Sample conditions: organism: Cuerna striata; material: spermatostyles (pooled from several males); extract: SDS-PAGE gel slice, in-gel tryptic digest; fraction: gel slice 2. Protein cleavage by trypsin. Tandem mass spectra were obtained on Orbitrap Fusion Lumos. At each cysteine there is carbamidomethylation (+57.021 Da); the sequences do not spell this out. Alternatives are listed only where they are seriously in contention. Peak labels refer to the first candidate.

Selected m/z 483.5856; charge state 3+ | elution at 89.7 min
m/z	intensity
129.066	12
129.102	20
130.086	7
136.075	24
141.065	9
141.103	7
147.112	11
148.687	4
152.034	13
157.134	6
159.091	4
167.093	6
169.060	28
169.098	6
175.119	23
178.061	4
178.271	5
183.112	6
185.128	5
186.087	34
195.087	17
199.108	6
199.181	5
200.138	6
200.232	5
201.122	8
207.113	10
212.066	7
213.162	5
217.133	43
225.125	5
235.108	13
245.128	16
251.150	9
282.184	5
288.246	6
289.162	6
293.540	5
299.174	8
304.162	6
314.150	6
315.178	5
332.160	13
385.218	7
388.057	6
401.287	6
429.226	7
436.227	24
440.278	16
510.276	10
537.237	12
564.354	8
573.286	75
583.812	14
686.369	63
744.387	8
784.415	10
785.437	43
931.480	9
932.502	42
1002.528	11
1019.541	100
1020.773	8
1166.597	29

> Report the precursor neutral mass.
Computed: 1447.735 Da. Method: (m/z − 1.00728) × 3.

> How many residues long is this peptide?
Length: 12 residues.

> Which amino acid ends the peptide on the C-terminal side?
Arginine (R).

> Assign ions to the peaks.
175.12 y1 +R, 289.16 y2 +N, 436.23 y3 +F, 573.29 y4 +H, 686.37 y5 +L, 785.44 y6 +V, 932.50 y7 +F, 1019.54 y8 +S, 510.28 y8++, 1166.60 y9 +F, 583.81 y9++, 186.09 b2 +GQ, 1002.53 y8-NH3, 169.06 b2-NH3, 207.11 int. FS-CO, 217.13 int. PF-CO, 235.11 int. FS, 245.13 int. PF, 251.15 int. LH, 314.15 int. PFS-H2O, 332.16 int. PFS

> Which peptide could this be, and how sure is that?
1. GQPFSFVLHFNR, 99%

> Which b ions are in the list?
b2.